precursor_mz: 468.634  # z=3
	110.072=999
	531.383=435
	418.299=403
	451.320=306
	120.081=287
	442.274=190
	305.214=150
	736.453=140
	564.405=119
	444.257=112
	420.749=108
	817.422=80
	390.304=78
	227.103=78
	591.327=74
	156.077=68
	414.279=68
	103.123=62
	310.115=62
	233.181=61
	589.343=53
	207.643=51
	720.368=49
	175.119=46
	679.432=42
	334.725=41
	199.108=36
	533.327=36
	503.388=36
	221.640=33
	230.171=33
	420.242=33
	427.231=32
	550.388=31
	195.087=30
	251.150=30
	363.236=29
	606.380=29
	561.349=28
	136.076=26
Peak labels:
mz,ion
451.320,y1 +K[TMTpro]
564.405,y2 +I
679.432,y3 +D
736.453,y4 +G
418.299,b1 +[TMTpro]-L
531.383,b2 +L
334.725,b3^2 +H
363.236,b4^2 +G
420.749,b5^2 +D
390.304,a1
503.388,a2
195.087,int(HG)
251.150,int(LH)
310.115,int(HGD)
110.072,imm. H
305.214,tag ion
Proposed sequence: [TMTpro]-LLHGDIK[TMTpro], 0.90
Mods: a TMTpro tag on the N-terminus and a TMTpro tag on K7 | Formula: C52[13C]14H112N12[15N]4O16 | Calculated mass: 1402.8793 Da | Intensity explained: 65% | Cleavages seen: 6 of 6 | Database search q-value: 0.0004 | Precursor neutral mass: 1402.880 Da

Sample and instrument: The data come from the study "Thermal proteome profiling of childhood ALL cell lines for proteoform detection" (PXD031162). Species sampled: Homo sapiens. Sample details: material: cells; health: childhood B cell precursor acute lymphoblastic leukemia; extract: soluble protein after heat treatment; fraction: 55. Digestion of the proteins employed trypsin. The instrument was Q Exactive HF, and the fragmentation method was HCD.